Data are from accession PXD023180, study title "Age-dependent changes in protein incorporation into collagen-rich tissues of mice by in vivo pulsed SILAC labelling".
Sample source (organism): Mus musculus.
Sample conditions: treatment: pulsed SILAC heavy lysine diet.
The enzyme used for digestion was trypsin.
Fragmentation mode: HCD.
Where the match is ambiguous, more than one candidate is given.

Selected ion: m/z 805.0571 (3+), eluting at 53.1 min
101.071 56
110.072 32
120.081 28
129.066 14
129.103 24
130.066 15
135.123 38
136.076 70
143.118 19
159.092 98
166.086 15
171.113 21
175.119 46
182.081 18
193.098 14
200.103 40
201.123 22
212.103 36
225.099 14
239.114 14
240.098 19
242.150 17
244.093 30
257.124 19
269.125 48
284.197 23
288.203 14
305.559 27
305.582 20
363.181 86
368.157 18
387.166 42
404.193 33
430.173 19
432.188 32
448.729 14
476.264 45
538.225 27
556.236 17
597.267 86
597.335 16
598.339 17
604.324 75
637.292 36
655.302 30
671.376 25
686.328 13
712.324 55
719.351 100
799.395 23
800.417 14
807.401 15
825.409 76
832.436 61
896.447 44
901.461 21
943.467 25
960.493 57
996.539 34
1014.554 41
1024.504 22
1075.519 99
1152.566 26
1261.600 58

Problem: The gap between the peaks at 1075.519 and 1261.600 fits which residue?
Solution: Observed 186.081, residue mass 186.079, matched to tryptophan (W).

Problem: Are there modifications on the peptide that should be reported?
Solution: No, none to report.

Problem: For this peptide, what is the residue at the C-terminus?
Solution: Arginine [R].

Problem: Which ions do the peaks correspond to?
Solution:
175.119 → y1 +R
363.181 → y3 +GM
476.264 → y4 +L
604.324 → y5 +Q
719.351 → y6 +D
832.436 → y7 +L
960.493 → y8 +Q
1075.519 → y9 +D
1261.600 → y10 +W
368.157 → b3 +TEH
556.236 → b5 +ST
655.302 → b6 +V
712.324 → b7 +G
825.409 → b8 +L
896.447 → b9 +A
448.729 → b9²⁺
1024.504 → b10 +Q
1152.566 → b11 +Q
943.467 → y8-NH3
686.328 → y11-H2O²⁺
538.225 → b5-H2O
637.292 → b6-H2O
807.401 → b8-H2O
143.118 → internal GL-CO
171.113 → internal GL
200.103 → internal AQ
201.123 → internal TV
225.099 → internal HS
242.150 → internal QL
244.093 → internal DQ
257.124 → internal QQ
430.173 → internal QWD
101.071 → imm. Q
110.072 → imm. H
159.092 → imm. W

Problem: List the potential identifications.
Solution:
1) TEHSTVGLAQQWDQLDQLGMR (0.99)

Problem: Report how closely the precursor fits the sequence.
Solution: +0.1 ppm, based on a calculated m/z of 805.0570.

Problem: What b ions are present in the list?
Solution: b3, b5, b6, b7, b8, b9, b10 and b11.

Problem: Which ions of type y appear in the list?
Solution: y1, y3, y4, y5, y6, y7, y8, y9 and y10.

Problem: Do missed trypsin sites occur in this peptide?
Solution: There are none.